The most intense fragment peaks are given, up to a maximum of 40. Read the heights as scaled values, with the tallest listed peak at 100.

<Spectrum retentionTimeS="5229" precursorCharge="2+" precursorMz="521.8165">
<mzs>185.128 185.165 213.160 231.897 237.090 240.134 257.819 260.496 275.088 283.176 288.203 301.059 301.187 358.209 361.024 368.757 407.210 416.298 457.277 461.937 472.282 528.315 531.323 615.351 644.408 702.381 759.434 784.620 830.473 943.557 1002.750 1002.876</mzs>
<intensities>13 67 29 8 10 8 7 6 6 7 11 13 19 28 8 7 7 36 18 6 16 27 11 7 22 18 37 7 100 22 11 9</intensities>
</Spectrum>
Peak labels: 416.298 y3 +LRK, 531.323 y4 +D, 644.408 y5 +L, 759.434 y6 +D, 830.473 y7 +A, 943.557 y8 +L, 472.282 y8^2, 213.160 b2 +VL, 185.165 a2, 185.128 LA internal
ID: VLADLDLRK
Confidence: confident
Modified residues: none | Calculated monoisotopic mass: 1041.6182 Da | Precursor mass error: +0.2 ppm | Explained intensity: 59% | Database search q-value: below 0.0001 | Source protein: Small ribosomal subunit protein uS15 (rpsO, Q8KFS7) | Residues: 81-89 | Observed mass: 1041.618 Da | Stretches of unproven order: L7-K9
Likely also present: EKPMYGEVVAVGPGK (3+, m/z 520.94): 301.187 y3, 358.209 y4, 457.277 y5, 528.315 y6

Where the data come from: The sample under study is from Chlorobaculum tepidum TLS. Experimental condition: material: whole cell lysate; time: 40 hours post incubation. The protease here was trypsin. MS/MS fragmentation: HCD.